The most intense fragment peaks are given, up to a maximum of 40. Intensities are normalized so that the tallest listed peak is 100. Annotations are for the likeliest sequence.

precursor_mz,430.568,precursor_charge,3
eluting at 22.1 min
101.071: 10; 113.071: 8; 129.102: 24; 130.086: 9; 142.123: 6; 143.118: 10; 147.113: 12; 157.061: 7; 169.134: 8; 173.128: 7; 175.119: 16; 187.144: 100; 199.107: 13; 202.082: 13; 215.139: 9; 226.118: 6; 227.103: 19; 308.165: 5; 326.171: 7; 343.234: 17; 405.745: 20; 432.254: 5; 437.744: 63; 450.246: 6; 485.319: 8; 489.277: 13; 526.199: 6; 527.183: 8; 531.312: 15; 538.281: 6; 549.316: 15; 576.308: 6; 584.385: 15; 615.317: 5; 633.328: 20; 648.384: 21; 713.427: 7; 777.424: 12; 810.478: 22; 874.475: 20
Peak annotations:
* 187.144 = a(2)
* 437.744 = y(7)++
* 810.478 = y(7)-CH4SO
* 648.384 = y(5)
* 874.475 = y(7)
* 405.745 = y(7)-CH4SO++
* 227.103 = int. PE
* 175.119 = y(1)
* 584.385 = y(5)-CH4SO
* 549.316 = y(4)
* 202.082 = int. SN
* 199.107 = int. PE-CO
* 777.424 = y(6)
* 215.139 = b(2)
* 485.319 = y(4)-CH4SO
* 713.427 = y(6)-CH4SO
* 326.171 = int. PEV
* 538.281 = y(9)++
* 450.246 = y(3)
Candidate peptides:
- TISNPEVVM(ox)KR: 0.99
Modified residues: oxidation on M9
Share of listed intensity explained: 65%
Backbone bonds with an ion: 7 of 10
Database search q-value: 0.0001
Protein: Afadin (Afdn, Q9QZQ1)
Measured neutral mass: 1288.682 Da
Order not shown by the fragments: T1-I2, S3-N4, M9-K10

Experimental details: Material from Mus musculus was analysed. Proteins were cut into peptides with trypsin. Instrument: Orbitrap Eclipse (fragmentation by HCD).